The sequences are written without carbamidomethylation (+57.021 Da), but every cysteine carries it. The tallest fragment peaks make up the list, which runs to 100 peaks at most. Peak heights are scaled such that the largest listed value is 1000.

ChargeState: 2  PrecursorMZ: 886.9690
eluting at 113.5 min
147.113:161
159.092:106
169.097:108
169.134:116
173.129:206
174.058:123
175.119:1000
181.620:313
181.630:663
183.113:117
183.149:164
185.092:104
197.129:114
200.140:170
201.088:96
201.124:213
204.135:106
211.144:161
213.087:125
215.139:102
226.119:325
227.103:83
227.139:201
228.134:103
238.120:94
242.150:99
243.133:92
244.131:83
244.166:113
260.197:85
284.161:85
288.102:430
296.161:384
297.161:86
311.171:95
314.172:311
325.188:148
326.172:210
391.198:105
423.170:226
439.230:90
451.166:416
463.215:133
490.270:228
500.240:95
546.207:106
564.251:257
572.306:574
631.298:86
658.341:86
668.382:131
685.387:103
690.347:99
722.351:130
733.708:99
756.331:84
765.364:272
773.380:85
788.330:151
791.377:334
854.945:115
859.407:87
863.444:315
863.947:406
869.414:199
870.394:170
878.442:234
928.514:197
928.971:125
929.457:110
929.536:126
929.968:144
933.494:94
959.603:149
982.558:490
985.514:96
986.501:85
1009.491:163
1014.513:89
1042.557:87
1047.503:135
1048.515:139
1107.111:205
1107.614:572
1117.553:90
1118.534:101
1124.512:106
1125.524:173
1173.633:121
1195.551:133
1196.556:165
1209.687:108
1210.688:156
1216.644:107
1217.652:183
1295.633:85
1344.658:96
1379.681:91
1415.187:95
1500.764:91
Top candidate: [+42.0106]-MNYINLPTVLPGSPSK 99%
Molecular formula: C80H129N19O24S
Theoretical neutral mass: 1771.9179 Da
Protein: Thymidine kinase, cytosolic (TK1, P09768)
Position in protein: 1-16
Organism: Cricetulus griseus
Observed mass: 1771.923 Da
Residues the ladder does not order: N5-L6, P7-V9, P11-S15
What each peak is: y1 = 147.113 | b1 = 174.058 | b2 = 288.102 | y3-17 = 314.172 | int(NLP) = 325.188 | int(NYI) = 391.198 | a3 = 423.170 | b3 = 451.166 | b4 = 564.251 | y6 = 572.306 | y7 = 685.387 | b6 = 791.377 | y10 = 982.558 | y12 = 1209.687 | y12 13C = 1210.688

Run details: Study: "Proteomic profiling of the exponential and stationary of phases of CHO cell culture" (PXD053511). Taxonomy: Cricetulus griseus. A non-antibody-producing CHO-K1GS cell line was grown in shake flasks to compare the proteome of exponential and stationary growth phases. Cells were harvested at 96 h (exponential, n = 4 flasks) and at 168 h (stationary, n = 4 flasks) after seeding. Sample conditions: strain: CHO-K1GS (non-antibody producing); material: cell pellet; medium: CD FortiCHO with 4 mM L-glutamine; treatment: cycloheximide before harvest; dose: 100 µg/ml for 5 min; time: 96 h (exponential phase). Digestion enzyme: trypsin. Precursors were fragmented using HCD; instrument: Orbitrap Eclipse.